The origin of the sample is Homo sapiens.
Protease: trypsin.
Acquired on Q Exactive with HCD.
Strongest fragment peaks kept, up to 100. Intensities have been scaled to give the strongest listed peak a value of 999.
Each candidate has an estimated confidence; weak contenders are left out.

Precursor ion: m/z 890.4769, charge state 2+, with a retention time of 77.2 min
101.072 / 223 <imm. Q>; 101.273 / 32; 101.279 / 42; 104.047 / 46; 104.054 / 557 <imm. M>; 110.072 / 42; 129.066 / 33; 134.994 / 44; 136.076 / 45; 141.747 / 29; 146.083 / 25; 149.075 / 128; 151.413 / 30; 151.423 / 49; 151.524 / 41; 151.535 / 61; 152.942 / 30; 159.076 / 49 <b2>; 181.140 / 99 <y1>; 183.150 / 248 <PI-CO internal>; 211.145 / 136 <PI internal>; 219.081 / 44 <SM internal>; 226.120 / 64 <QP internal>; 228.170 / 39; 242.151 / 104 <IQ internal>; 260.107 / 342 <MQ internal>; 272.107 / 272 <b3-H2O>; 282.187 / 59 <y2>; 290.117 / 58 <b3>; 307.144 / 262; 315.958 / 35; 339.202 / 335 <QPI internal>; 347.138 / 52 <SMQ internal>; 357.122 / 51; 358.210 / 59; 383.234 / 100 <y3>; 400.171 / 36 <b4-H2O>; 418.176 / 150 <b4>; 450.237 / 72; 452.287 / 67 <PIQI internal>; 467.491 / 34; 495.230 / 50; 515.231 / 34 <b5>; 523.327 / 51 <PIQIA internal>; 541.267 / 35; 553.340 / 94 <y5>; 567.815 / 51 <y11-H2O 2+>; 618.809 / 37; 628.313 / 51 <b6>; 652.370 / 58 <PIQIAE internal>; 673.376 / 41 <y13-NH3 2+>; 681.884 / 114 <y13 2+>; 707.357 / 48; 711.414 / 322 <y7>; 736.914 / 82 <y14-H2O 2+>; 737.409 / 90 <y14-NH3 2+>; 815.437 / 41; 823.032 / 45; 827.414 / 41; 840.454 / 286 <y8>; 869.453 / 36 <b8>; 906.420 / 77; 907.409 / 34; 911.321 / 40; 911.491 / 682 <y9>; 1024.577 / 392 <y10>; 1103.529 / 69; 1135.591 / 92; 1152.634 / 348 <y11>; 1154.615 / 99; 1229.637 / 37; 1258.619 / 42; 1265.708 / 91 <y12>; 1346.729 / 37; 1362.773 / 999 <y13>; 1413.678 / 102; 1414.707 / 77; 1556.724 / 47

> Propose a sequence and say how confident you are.
ASMQPIQIAEGTGITTR(+6)
Estimated confidence: 99%
Next best: -

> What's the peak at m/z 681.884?
It is y13 2+ at m/z 681.884: the last 13 residues (PIQIAEGTGITTR), charge 2+.

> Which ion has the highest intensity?
m/z 1362.773 is labelled y13, which refers to the last 13 residues (PIQIAEGTGITTR), charge 1+.